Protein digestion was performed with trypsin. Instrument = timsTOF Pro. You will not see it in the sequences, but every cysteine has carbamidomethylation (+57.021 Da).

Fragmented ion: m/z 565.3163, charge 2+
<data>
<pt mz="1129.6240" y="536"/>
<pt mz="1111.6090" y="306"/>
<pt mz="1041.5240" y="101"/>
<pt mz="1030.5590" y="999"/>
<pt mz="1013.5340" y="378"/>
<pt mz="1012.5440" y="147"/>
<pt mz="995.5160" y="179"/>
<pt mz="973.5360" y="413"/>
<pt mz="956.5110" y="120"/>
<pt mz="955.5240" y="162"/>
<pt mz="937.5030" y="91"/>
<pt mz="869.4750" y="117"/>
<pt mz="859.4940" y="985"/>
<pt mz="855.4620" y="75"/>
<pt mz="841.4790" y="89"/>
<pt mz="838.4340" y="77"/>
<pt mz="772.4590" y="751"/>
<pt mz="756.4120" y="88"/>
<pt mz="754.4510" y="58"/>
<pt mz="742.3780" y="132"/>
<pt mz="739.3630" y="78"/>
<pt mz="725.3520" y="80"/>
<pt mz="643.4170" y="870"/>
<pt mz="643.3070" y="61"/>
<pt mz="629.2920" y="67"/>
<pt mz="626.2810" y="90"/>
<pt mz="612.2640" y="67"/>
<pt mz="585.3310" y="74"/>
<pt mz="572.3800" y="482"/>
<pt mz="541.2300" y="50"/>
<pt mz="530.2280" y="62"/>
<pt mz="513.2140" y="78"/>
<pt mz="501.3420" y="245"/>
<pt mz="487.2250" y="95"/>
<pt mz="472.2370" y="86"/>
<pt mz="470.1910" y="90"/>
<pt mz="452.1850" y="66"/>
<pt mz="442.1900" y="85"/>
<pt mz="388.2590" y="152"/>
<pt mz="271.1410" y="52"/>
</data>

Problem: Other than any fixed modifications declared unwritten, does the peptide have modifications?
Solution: No.

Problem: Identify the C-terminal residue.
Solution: The residue is lysine (K).

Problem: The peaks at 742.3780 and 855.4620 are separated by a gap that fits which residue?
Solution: Delta = 113.0840; match: leucine or isoleucine (L/I) (residue mass 113.0841).

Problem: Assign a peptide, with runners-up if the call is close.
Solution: VGNSEAALLQK
P(correct): 99%

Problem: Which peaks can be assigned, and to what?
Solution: 1030.5590: y10, 859.4940: y8, 643.4170: y6, 772.4590: y7, 1129.6240: parent, 572.3800: y5, 973.5360: y9, 1013.5340: y10-NH3, 501.3420: y4, 955.5240: y9-H2O, 388.2590: y3, 1012.5440: y10-H2O, 742.3780: b8, 956.5110: y9-NH3, 470.1910: b5-NH3, 841.4790: y8-H2O, 725.3520: b8-NH3, 838.4340: b9-NH3, 855.4620: b9, 612.2640: b7-NH3, 629.2920: b7, 754.4510: y7-H2O, 271.1410: b3, 541.2300: b6-NH3

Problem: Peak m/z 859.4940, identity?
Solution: For m/z 859.4940, the assignment is y8: the last 8 residues (SEAALLQK), charge 1+.